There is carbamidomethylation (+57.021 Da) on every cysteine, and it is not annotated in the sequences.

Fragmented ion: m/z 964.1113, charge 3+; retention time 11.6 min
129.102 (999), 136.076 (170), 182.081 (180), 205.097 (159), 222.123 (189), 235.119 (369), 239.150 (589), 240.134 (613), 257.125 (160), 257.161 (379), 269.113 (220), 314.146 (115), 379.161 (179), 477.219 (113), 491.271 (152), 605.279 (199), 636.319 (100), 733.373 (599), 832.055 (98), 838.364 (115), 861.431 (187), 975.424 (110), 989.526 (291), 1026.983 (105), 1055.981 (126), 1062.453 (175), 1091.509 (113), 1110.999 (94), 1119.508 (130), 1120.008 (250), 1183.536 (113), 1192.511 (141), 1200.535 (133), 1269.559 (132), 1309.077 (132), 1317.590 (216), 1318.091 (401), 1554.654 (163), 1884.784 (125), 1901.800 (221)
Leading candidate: KQPHGGQQKPSYGSGYQSHQGQQQSY (confident)
PTMs: none | Molecular formula: C123H180N40O42 | Calculated monoisotopic mass: 2889.3179 Da | Precursor error: -2.0 ppm | Matched intensity: 72% | Bonds covered: 11 of 25 | Source protein: Interleukin enhancer-binding factor 3 (ILF3, Q12906) | Residues: 734-759 | Precursor neutral mass: 2889.312 Da | Order taken from the database: K1-Q2, P3-H4, G5-Q7, P10-Y12, G13-Q17, Q20-Q24
Ions assigned:
mz,ion
182.081,y1+
269.113,y2+
838.364,y7+
975.424,y8+
1062.453,y9+
1554.654,y14+
1901.800,y17+
1200.535,y22++
1317.590,y24++
257.161,b2+
491.271,b4+
733.373,b7+
861.431,b8+
989.526,b9+
1026.983,b19++
379.161,y3-H2O+
1884.784,y17-NH3+
1309.077,y24-NH3++
239.150,b2-H2O+
240.134,b2-NH3+
1110.999,b21-NH3++
235.119,PH internal
257.125,QQ internal
314.146,GQQ internal
477.219,PHGGQ internal
605.279,PHGGQQ internal
136.076,imm(Y)
1318.091,y24++ iso1

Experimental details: The sample was prepared from Homo sapiens. Sample conditions: clinical group: histologically normal; time: adult; material: natural killer cells; extract: basic reversed-phase peptide fractionation; method: basic reversed-phase fractionation, LTQ Orbitrap Elite; fraction: 15. Fragment ions were generated by HCD.